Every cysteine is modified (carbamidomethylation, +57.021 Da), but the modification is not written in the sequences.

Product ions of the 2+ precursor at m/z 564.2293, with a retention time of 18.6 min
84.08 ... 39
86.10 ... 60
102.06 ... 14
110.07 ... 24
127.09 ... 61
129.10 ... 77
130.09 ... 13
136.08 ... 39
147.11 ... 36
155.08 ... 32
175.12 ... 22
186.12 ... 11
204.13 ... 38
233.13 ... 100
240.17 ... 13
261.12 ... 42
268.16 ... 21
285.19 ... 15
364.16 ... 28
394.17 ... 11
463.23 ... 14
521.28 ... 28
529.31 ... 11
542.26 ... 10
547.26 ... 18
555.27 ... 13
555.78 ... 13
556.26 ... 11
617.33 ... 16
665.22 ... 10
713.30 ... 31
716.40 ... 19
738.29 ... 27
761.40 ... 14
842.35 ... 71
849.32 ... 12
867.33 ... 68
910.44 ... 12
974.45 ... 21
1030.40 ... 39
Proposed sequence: PYECDVCGK
Estimated confidence: 70%
Lower-ranked matches: PYECN[Deamidated]VCGK - 20%
Observed mass: 1126.444 Da
Assignments (first sequence):
- Imm-K-NH3, 84.08
- Imm-E, 102.06
- y(1)-H2O, 129.10
- y(1)-NH3, 130.09
- Imm-Y, 136.08
- y(1), 147.11
- y(2)-H2O, 186.12
- y(2), 204.13
- a(2), 233.13
- b(2), 261.12
- y(3), 364.16
- y(4), 463.23
- b(5), 665.22
- y(6), 738.29
- y(7)-H2O, 849.32
- y(7), 867.33
- y(8), 1030.40

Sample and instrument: In terms of species, the sample is from Homo sapiens. Conditions of this sample: strain: U2OS; treatment: untreated; time: 0 h; extract: His10-SUMO-2 conjugate purification (denaturing). The digestion used trypsin. These are HCD spectra.